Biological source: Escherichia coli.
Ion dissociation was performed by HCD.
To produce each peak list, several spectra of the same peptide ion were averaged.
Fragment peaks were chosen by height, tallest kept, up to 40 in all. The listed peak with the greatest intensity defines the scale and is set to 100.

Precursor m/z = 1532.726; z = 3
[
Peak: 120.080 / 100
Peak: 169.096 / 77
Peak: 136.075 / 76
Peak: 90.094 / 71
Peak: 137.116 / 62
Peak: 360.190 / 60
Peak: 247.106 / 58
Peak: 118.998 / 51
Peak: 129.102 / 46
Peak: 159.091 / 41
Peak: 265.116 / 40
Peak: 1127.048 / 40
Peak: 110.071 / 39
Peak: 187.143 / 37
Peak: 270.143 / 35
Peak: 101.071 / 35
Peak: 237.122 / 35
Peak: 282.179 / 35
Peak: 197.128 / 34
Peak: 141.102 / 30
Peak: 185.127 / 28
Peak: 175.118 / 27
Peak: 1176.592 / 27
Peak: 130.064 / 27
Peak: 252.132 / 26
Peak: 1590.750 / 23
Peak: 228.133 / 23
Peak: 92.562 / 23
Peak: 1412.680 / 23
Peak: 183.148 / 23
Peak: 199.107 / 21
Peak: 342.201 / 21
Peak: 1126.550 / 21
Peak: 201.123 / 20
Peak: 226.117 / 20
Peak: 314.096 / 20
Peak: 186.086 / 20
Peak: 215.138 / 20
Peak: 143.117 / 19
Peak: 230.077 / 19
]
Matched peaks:
y1 +R	175.12
y3 +NA	360.19
y19++	1126.55
y24++	1412.68
y28++	1590.75
b2 +YT	265.12
b2-H2O	247.11
a2	237.12
internal-ILD	342.20
immonium Q	101.07
immonium H	110.07
immonium F	120.08
immonium Y	136.08
immonium W	159.09
y19++ iso1	1127.05
Candidates, best first:
  YTILDN(deam)GSFTSCLPGSDTWSVVGSEIIHDREEQVAEIWNAR - 60%